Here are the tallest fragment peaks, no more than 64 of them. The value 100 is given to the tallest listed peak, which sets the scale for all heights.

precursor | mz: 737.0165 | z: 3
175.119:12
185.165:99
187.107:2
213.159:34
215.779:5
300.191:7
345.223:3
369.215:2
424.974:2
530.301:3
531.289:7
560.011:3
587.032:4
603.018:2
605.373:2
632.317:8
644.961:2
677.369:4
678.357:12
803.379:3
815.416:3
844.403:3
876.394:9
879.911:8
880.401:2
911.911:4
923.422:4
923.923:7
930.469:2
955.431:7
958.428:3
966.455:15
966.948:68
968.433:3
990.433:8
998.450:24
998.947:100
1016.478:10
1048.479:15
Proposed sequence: IVSSAM[+15.9949]EPDREYHFGQ[+0.9840]AVR (95%)
Modifications: oxidation on M6 and deamidation on Q16; Matched intensity: 82%; Cleavages seen: 12 of 18; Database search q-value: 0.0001; Taxon: Homo sapiens; Measured neutral mass: 2208.028 Da
Annotation:
- y1, 175.119
- a2, 185.165
- internal VS, 187.107
- b2, 213.159
- b3, 300.191
- y3, 345.223
- b4-H2O, 369.215
- y5, 531.289
- y10++, 632.317
- y6, 678.357
- y7, 815.416
- y14++, 876.394
- y15-CH4SO++, 879.911
- y15++, 911.911
- y16++, 955.431
- y17-CH4SO++, 966.948
- b17++, 968.433
- y17-NH3++, 990.433
- y17++, 998.947
- y18-CH4SO++, 1016.478
- y18++, 1048.479

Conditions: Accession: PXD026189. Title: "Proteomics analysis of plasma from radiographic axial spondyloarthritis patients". Organism of origin: Homo sapiens. Proteolytic enzyme: trypsin. Acquisition was done on Q Exactive HF.